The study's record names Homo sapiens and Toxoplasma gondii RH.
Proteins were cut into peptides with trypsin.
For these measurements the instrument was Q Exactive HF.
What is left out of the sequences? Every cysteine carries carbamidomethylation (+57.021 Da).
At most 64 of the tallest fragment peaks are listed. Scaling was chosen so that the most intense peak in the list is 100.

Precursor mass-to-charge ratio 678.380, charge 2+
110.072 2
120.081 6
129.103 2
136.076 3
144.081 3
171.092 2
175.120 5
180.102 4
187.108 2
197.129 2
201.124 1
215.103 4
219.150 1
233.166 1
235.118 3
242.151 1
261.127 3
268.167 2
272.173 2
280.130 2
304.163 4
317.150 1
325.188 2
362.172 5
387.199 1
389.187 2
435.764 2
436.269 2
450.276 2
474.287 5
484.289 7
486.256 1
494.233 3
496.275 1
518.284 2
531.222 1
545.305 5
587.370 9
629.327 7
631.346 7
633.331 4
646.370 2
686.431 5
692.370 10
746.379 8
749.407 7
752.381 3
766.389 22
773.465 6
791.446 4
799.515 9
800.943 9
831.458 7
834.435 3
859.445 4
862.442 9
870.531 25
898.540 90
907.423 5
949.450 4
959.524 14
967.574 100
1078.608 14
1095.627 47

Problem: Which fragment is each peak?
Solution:
| m/z | ion |
|---|---|
| 175.120 | y1 |
| 197.129 | b2-CH4SO |
| 261.127 | b2 |
| 325.188 | b3-CH4SO |
| 389.187 | b3 |
| 435.764 | y7++ |
| 484.289 | y8++ |
| 773.465 | y6 |
| 870.531 | y7 |
| 967.574 | y8 |
| 1078.608 | y9-NH3 |
| 1095.627 | y9 |

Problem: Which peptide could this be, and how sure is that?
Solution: LM[+15.9949]QPPWLSVLR
Probability: 98%

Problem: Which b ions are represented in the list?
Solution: b2 and b3.